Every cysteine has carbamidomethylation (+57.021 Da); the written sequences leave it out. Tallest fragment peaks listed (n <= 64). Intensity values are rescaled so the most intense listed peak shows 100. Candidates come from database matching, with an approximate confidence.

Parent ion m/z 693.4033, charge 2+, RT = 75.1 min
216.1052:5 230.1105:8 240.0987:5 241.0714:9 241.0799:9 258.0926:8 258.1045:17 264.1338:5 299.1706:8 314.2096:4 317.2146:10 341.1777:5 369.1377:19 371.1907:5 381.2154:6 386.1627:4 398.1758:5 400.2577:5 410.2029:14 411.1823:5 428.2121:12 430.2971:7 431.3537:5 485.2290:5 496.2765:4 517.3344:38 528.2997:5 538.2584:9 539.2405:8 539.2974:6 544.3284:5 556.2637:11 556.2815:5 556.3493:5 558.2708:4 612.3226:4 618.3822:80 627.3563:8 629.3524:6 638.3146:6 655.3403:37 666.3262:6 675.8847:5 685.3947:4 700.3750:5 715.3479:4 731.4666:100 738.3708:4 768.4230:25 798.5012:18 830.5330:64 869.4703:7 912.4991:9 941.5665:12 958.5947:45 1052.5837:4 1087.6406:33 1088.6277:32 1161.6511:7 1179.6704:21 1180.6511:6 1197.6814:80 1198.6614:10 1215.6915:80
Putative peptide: GLQEQVITSILGK
How sure: very strong
Molecular formula: C61H108N16O20 | Calculated monoisotopic mass: 1384.7926 Da | Precursor mass error: -0.4 ppm | Backbone bonds with an ion: 9 of 12 | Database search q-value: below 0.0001 | Protein: DNA helicase RecQ (SAMN05444388_103268, A0A1M5KZ55) | Species: Flavobacterium johnsoniae | Precursor neutral mass: 1384.792 Da | Stretches of unproven order: G1-L2, L11-K13
Explained peaks:
ion	m/z
y3	317.2146
y4	430.2971
y5	517.3344
y6	618.3822
y7	731.4666
y8	830.5330
y9	958.5947
y10	1087.6406
y10^2	544.3284
y11	1215.6915
b3	299.1706
b4	428.2121
b5	556.2637
b6	655.3403
b7	768.4230
b8	869.4703
y9-NH3	941.5665
y11-H2O	1197.6814
y11-NH3	1198.6614
b4-H2O	410.2029
b4-NH3	411.1823
b5-H2O	538.2584
b5-NH3	539.2405
b6-NH3	638.3146
int VIT	314.2096
int LQE	371.1907

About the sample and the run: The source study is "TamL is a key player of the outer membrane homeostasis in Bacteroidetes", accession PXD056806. Source organism: Flavobacterium johnsoniae. Recorded for this sample: medium: CYE medium. Digestion was done with trypsin. Measured on timsTOF Pro.